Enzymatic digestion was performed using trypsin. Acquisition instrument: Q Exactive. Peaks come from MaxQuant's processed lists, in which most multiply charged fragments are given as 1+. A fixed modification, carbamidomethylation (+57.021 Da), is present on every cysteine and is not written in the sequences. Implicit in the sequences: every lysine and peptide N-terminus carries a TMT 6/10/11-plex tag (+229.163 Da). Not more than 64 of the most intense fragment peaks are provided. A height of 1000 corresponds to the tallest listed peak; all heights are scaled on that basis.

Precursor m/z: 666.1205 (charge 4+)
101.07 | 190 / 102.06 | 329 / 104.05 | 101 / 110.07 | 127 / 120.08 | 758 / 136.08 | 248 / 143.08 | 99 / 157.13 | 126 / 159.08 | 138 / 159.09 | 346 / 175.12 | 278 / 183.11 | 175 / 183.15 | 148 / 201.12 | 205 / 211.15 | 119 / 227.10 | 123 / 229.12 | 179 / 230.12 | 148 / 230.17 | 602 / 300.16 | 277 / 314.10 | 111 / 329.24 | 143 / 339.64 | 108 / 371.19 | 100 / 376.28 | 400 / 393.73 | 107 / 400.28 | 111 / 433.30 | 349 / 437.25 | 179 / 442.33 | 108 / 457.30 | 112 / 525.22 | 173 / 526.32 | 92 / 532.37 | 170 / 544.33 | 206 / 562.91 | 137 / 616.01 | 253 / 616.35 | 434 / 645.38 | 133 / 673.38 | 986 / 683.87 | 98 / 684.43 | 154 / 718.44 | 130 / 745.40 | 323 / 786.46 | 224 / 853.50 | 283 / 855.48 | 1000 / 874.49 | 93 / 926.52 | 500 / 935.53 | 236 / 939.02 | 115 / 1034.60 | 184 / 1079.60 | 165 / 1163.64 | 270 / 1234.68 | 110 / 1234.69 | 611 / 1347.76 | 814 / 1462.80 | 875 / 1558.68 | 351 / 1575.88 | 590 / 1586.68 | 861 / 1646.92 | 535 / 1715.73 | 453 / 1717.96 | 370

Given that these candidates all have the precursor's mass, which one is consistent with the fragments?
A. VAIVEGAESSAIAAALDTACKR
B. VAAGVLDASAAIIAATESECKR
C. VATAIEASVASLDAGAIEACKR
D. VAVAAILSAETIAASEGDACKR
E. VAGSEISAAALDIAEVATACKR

E.

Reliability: 0.99
Identified fragments: b7-H2O 855.48 | b5 673.38 | y11 1462.80 | y10 1347.76 | intact tag 230.17 | y12 1575.88 | y13 1646.92 | b8-H2O 926.52 | y14 1717.96 | immonium E 102.06 | y1 175.12 | int. ALD 300.16 | y8 1163.64 | y6 935.53 | b6 786.46 | b4 544.33 | int. IS 201.12 | y7 1034.60 | int. LD 229.12 | int. IS-H2O 183.11 | int. SAA 230.12 | b1 329.24 | int. SA 159.08 | a5 645.38 | b3 457.30 | b2 400.28 | y9 1234.68 | int. AALD 371.19 | int. AA 143.08 | b4-H2O 526.32